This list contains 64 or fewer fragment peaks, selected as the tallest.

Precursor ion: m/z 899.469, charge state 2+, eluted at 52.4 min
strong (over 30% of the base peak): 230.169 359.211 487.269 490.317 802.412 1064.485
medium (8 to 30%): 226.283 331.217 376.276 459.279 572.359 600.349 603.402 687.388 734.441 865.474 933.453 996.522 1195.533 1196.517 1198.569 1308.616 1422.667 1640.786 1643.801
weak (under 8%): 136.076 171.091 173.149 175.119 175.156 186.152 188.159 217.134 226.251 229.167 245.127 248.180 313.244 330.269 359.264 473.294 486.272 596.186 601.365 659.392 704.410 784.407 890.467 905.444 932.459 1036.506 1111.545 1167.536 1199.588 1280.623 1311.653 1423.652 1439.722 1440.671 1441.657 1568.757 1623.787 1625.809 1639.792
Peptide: [+229.1629]-EQLSDMMMINK[+229.1629]
Estimated confidence: 99%
Theoretical neutral mass: 1796.9240 Da; Intensity explained: 78%; Cleavages seen: 10 of 10; Source protein: Ras GTPase-activating-like protein IQGAP1 (IQGAP1, P46940); Position in protein: 943-953; Protein's organism: Homo sapiens; Observed mass: 1796.923 Da
Marked peaks: 230.169 intact tag | 331.217 a_1 | 359.211 b_1 | 376.276 y_1 | 459.279 a_2 | 473.294 y_2-NH3 | 487.269 b_2 | 490.317 y_2 | 572.359 a_3 | 600.349 b_3 | 603.402 y_3 | 659.392 a_4 | 687.388 b_4 | 734.441 y_4 | 784.407 b_5-H2O | 802.412 b_5 | 865.474 y_5 | 890.467 p-H2O++ | 933.453 b_6 | 996.522 y_6 | 1064.485 b_7 | 1111.545 y_7 | 1167.536 a_8 | 1195.533 b_8 | 1198.569 y_8 | 1280.623 a_9 | 1308.616 b_9 | 1311.653 y_9 | 1422.667 b_10 | 1439.722 y_10

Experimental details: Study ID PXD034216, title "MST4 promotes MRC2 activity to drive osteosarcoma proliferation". Taxonomy: Homo sapiens. Sample details: strain: SaOS-2; material: osteosarcoma cells; tmt mix: MST4 overexpression and empty vector control, three replicates each. The proteins were cleaved with trypsin. Spectra were recorded on Orbitrap Fusion using HCD fragmentation.